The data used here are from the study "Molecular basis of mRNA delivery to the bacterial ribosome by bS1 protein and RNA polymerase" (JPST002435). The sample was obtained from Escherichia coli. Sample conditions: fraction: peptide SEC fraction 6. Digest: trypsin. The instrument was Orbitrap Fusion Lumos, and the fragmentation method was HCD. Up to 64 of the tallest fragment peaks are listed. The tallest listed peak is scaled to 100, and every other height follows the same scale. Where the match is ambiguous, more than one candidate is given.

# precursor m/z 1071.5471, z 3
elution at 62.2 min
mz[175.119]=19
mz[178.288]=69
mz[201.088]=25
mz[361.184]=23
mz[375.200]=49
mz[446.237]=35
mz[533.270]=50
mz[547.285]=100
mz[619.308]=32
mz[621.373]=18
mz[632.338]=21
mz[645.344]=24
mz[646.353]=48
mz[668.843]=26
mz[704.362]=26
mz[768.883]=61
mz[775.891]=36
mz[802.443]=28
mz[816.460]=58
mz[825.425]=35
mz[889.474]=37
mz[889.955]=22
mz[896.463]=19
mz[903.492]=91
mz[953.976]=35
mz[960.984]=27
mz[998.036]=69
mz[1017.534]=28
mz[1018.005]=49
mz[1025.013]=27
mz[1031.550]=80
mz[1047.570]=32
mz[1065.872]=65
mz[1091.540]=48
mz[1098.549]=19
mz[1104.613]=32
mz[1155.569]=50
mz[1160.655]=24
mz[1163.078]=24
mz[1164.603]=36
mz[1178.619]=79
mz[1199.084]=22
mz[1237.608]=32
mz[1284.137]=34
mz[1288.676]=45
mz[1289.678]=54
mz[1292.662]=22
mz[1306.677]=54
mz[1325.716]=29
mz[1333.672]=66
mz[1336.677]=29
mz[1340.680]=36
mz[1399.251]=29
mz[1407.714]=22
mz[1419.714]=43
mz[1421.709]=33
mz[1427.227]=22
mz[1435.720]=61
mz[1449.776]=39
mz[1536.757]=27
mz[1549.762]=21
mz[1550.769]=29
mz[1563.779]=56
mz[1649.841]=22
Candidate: KHEIISEAEAEVAEIQEQFQSGLVTAGE[Methyl]R - highly likely
Matched intensity: 64% | Cleavages seen: 17 of 28 | Protein: DNA-directed RNA polymerase subunit beta' (rpoC, P0A8T8) | Protein positions: 650-678 | Protein's organism: Escherichia coli
Explained peaks: y1+ 175.12, internal EA 201.09, y3+ 375.20, y4+ 446.24, y5+ 547.29, b11++ 619.31, b5+ 621.37, y6+ 646.35, b12++ 668.84, b13++ 704.36, b14++ 768.88, y8+ 816.46, b15++ 825.43, y9+ 903.49, b17++ 953.98, b18++ 1018.01, y10+ 1031.55, precursor-NH3+++ 1065.87, b19++ 1091.54, b20++ 1155.57, y11+ 1178.62, b21++ 1199.08, b11+ 1237.61, b23++ 1284.14, y12-H2O+ 1288.68, y12-H2O+ isotope 1289.68, y12+ 1306.68, b24++ 1333.67, b12+ 1336.68, b13+ 1407.71, b26++ 1419.71, y13+ 1435.72, b14+ 1536.76, y14+ 1563.78, b15+ 1649.84